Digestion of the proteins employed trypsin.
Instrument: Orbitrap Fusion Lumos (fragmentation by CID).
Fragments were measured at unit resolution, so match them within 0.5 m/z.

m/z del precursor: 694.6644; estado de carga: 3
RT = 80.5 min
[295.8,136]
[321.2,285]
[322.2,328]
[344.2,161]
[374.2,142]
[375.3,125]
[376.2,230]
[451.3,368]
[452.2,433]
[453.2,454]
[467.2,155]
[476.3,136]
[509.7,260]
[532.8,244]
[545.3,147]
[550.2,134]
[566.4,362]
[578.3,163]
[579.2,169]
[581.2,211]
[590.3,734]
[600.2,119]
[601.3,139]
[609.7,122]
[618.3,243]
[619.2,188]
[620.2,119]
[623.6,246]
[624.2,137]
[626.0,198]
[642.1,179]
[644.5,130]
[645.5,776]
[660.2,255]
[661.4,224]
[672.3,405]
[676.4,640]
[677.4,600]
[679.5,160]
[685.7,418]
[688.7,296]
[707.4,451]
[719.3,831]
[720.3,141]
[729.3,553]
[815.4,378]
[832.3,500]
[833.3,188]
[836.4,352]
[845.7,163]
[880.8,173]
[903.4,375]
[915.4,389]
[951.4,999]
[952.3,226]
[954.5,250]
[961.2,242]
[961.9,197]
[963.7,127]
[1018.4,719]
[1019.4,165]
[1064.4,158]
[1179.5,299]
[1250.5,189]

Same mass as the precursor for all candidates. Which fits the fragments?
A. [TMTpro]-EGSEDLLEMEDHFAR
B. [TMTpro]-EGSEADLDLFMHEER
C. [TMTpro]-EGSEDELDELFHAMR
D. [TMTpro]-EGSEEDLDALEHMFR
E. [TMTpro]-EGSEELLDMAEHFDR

Option D: [TMTpro]-EGSEEDLDALEHMFR. Matched b and y ion counts: 7 for A, 5 for B, 13 for C, 23 for D and 7 for E.

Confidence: 99%
Peak assignments:
295.8  y4^2 or y7-H2O^3
322.2  y2
452.2  y7^2
453.2  y3
509.7  y8^2
532.8  b7^2
550.2  a3 or y14^3
566.4  y9^2
578.3  b3
581.2  b8-H2O^2
590.3  y4
624.2  y10^2
626.0  b9^2
707.4  b4
719.3  y5
720.3  y5 M+1
815.4  b12^2
832.3  y6
833.3  y6 M+1
836.4  b5
880.8  b13^2
903.4  y7
951.4  b6
952.3  b6 M+1
954.5  b14^2
1018.4  y8
1019.4  y8 M+1
1064.4  b7
1179.5  b8
1250.5  b9